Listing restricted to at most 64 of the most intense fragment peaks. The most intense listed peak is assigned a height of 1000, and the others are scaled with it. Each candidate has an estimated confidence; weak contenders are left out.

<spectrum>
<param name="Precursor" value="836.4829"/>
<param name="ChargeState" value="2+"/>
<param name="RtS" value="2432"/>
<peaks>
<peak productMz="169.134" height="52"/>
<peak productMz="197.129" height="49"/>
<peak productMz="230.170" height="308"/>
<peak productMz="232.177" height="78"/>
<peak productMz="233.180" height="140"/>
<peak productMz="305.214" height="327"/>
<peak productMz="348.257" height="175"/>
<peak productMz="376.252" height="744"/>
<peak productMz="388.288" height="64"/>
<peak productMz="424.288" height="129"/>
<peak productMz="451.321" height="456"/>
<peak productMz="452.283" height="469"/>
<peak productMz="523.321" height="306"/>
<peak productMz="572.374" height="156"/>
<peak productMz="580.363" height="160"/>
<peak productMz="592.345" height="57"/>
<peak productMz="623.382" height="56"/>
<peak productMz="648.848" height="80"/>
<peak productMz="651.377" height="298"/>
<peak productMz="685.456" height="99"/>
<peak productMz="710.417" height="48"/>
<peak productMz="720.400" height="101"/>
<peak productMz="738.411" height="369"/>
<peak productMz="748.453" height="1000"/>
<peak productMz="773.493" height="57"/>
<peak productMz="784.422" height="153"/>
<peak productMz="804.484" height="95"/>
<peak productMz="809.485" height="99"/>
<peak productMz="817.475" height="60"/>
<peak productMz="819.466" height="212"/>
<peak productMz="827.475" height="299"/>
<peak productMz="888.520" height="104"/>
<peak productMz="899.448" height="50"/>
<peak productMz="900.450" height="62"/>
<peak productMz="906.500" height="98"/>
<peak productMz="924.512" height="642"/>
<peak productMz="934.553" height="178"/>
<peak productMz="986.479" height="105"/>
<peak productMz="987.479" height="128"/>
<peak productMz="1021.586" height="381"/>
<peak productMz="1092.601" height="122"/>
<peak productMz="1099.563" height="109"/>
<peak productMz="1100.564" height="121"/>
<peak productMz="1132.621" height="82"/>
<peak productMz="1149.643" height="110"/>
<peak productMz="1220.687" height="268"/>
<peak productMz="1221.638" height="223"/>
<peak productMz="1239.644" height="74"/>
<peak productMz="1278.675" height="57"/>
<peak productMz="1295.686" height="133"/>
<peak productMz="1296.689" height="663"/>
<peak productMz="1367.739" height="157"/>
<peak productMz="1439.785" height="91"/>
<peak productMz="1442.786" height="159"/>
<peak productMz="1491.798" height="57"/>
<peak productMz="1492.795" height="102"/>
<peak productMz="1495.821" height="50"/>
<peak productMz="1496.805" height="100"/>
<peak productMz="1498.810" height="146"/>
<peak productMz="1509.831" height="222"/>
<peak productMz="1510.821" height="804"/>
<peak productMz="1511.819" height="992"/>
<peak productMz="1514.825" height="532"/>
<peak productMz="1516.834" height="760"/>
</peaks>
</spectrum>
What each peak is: [(451.32, "y1"), (580.36, "y2"), (748.45, "y4"), (934.55, "y6"), (1021.59, "y7"), (1149.64, "y8"), (1220.69, "y9"), (452.28, "b1"), (523.32, "b2"), (651.38, "b3"), (738.41, "b4"), (924.51, "b6"), (1092.60, "b8"), (1221.64, "b9"), (817.48, "y5-H2O"), (1132.62, "y8-NH3"), (720.40, "b4-H2O"), (819.47, "b5-H2O"), (906.50, "b6-H2O"), (424.29, "a1"), (623.38, "a3"), (710.42, "a4"), (827.48, "prec-H2O²⁺"), (305.21, "tag ion")]
Peptide candidates:
1) (+304.21)-FAQSVSPAEK(+304.21) (secure, 99%)
Monoisotopic mass: 1670.9489 Da
Error: +1.4 ppm
Intensity explained: 44%
Bonds covered: 7 of 9
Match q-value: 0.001
Taxon: Mus musculus
Neutral mass: 1670.951 Da

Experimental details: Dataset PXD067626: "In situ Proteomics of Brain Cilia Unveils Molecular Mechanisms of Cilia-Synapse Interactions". The specimen is from Mus musculus. Sample details: extract: streptavidin-enriched biotinylated proteins; fraction: fraction 7. Digestion: trypsin. Method used for fragmentation: HCD.